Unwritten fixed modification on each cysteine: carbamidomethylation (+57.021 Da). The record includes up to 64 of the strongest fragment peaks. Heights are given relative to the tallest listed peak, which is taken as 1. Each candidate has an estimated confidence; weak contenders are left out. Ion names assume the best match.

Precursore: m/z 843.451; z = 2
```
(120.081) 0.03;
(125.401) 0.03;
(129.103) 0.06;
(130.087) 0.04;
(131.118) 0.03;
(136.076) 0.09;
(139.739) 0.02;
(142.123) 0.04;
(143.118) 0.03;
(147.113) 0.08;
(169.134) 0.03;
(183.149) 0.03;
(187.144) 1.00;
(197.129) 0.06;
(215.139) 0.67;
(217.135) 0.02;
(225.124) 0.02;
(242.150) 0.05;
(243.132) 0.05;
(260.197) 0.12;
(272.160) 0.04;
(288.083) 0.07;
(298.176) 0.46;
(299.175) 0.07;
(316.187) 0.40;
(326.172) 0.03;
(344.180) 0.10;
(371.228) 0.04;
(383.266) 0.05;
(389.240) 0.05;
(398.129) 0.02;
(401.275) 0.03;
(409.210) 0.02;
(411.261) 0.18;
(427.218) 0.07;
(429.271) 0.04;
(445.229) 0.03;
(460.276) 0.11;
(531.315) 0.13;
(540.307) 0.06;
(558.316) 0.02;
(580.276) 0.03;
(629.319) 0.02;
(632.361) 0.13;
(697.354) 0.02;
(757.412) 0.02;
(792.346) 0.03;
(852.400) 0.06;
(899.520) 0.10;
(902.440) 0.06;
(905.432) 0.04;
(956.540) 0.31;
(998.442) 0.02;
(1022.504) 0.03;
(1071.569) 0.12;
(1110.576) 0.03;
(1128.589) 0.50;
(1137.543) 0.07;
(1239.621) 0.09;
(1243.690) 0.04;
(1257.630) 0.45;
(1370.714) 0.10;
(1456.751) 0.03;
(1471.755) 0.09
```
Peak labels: 147.113: y1+ +K; 260.197: y2+ +L; 389.240: y3+ +E; 460.276: y4+ +A; 531.315: y5+ +A; 632.361: y6+ +T; 899.520: y9+ +GPL; 956.540: y10+ +G; 1071.569: y11+ +D; 1128.589: y12+ +G; 1257.630: y13+ +E; 629.319: y13++; 1370.714: y14+ +I; 1471.755: y15+ +T; 215.139: b2+ +TI; 316.187: b3+ +T; 429.271: b4+ +I; 558.316: b5+ +E; 129.103: y1-H2O+; 130.087: y1-NH3+; 371.228: y3-H2O+; 1110.576: y12-H2O+; 1239.621: y13-H2O+; 197.129: b2-H2O+; 298.176: b3-H2O+; 411.261: b4-H2O+; 540.307: b5-H2O+; 187.144: a2+; 401.275: a4+; 225.124: internal IE-H2O; 243.132: internal IE; 326.172: internal TIE-H2O; 344.180: internal TIE
Top candidate: TITIEGDGGPLTAAELK - secure
Chemical formula: C73H124N18O27 | Monoisotopic mass: 1684.8883 Da | Share of listed intensity explained: 83% | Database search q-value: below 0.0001 | Protein match: FERM adjacent domain-containing protein (NEMVEDRAFT_v1g171267, A7SJJ2) | Organism: Nematostella vectensis | Stretches of unproven order: T1-I2, G9-L11

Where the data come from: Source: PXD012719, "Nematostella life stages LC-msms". The sample analysed here came from Nematostella vectensis. The proteins were cleaved with trypsin. MS instrument: Q Exactive | fragmentation: HCD.